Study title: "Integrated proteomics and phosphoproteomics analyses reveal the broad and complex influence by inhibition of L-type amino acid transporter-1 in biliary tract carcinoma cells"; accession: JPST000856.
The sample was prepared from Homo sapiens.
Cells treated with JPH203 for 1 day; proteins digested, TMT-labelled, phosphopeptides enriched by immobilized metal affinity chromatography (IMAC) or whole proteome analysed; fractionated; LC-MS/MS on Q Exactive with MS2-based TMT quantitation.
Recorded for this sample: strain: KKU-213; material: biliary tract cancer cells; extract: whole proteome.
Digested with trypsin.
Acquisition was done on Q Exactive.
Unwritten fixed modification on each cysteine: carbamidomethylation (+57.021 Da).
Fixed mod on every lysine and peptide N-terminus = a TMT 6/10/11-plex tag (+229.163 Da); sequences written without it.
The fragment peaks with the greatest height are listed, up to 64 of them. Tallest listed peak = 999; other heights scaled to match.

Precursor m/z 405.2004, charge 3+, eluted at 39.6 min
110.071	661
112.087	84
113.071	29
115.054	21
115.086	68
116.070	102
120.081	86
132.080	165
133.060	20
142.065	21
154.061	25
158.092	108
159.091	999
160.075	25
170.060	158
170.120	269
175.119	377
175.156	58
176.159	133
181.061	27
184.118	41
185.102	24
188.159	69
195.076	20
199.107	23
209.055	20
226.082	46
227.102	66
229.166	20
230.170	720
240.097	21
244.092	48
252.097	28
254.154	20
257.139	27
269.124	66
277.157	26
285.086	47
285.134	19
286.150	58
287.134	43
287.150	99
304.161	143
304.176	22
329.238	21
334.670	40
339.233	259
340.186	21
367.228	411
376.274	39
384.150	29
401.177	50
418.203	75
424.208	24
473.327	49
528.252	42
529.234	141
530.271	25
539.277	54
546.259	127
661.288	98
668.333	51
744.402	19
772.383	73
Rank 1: HWDQNER
Probability correct: 99%
Molecular formula: C49[13C]4H77N16[15N]O16
Mass error: -3.7 ppm
Matched intensity: 68%
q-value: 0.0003
Taxon: Homo sapiens
Measured neutral mass: 1212.579 Da
Residues the ladder does not order: none
Marked peaks: 110.07 = imm(H), 112.09 = imm(R-NH3), 158.09 = y1-NH3, 159.09 = imm(W), 175.12 = y1, 184.12 = b1 2+, 230.17 = whole tag, 244.09 = int DQ, 277.16 = b2 2+, 286.15 = y2-H2O, 287.13 = y2-NH3, 304.16 = y2, 334.67 = b3 2+, 339.23 = a1, 367.23 = b1, 401.18 = y3-NH3, 418.20 = y3, 528.25 = y4-H2O, 529.23 = y4-NH3, 546.26 = y4, 661.29 = y5, 668.33 = b3